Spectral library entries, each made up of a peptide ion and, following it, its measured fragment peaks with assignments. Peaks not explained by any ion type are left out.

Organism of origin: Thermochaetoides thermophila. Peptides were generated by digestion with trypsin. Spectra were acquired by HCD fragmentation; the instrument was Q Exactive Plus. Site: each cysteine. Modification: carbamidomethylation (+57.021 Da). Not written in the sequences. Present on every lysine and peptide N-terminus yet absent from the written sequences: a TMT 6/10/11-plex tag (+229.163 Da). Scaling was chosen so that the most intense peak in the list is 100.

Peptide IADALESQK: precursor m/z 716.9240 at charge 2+
230.170 100 whole tag
315.259 29 a1
343.253 62 b1
376.275 38 y1
414.290 11 b2
504.335 9 y2
529.317 52 b3
591.365 24 y3
600.355 15 b4
707.919 24 parent-H2O++
708.417 27 parent-H2O++ 13C
713.437 12 b5
720.407 19 y4
842.480 21 b6
904.531 44 y6
929.510 6 b7
1019.558 17 y7
1057.578 8 b8
1090.592 55 y8
Chance of being right: 0.99